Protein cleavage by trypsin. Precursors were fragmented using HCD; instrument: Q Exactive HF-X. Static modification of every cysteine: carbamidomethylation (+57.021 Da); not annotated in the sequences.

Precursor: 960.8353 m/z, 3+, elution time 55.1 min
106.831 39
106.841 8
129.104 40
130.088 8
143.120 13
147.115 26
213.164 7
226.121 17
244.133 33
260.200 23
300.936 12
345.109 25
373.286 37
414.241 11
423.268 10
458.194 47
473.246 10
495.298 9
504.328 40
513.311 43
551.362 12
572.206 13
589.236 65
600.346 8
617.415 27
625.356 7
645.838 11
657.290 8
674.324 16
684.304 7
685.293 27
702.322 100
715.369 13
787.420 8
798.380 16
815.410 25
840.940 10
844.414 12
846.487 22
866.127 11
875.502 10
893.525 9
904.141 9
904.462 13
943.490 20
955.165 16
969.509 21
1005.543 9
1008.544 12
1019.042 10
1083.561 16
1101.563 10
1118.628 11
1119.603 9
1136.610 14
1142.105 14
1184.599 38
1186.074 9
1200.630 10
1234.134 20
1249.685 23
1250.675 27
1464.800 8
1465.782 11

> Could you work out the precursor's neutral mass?
2879.484 Da; that is (m/z − 1.00728) times 3.

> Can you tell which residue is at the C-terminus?
The residue is lysine (K).

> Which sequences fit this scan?
GIDKVSDEVGTVNTSELQDNIDKYLK (almost certain, 99%)

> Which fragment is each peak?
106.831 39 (?)
106.841 8 (?)
129.104 40 (y1-H2O)
130.088 8 (y1-NH3)
143.120 13 (a2)
147.115 26 (y1)
213.164 7 (?)
226.121 17 (?)
244.133 33 (?)
260.200 23 (y2)
300.936 12 (?)
345.109 25 (?)
373.286 37 (?)
414.241 11 (b4)
423.268 10 (y3)
458.194 47 (int(DNID))
473.246 10 (?)
495.298 9 (b5-H2O)
504.328 40 (?)
513.311 43 (b5)
551.362 12 (y4)
572.206 13 (?)
589.236 65 (?)
600.346 8 (b6)
617.415 27 (?)
625.356 7 (y10++)
645.838 11 (?)
657.290 8 (?)
674.324 16 (?)
684.304 7 (?)
685.293 27 (?)
702.322 100 (?)
715.369 13 (b7)
787.420 8 (?)
798.380 16 (?)
815.410 25 (?)
840.940 10 (y14++)
844.414 12 (b8)
846.487 22 (?)
866.127 11 (?)
875.502 10 (y7-H2O)
893.525 9 (y7)
904.141 9 (?)
904.462 13 (?)
943.490 20 (b9)
955.165 16 (precursor-NH3+++)
969.509 21 (y17++)
1005.543 9 (?)
1008.544 12 (y8)
1019.042 10 (y18++)
1083.561 16 (y19++)
1101.563 10 (b11)
1118.628 11 (?)
1119.603 9 (y9-NH3)
1136.610 14 (y9)
1142.105 14 (?)
1184.599 38 (y21++)
1186.074 9 (?)
1200.630 10 (b12)
1234.134 20 (y22++)
1249.685 23 (y10)
1250.675 27 (?)
1464.800 8 (?)
1465.782 11 (y12)

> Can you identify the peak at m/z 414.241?
Ion: b4. m/z: 414.241. Corresponds to the first 4 residues (GIDK), charge 1+.

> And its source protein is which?
CAP-Gly protein (RAK27_13375, A0AAW9K871, Carnobacterium maltaromaticum), residues 153 to 178.

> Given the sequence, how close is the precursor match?
Taking 960.8206 as the calculated m/z, the error equals +15.3 ppm.

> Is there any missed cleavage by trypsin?
n = 2; after K4 and K23.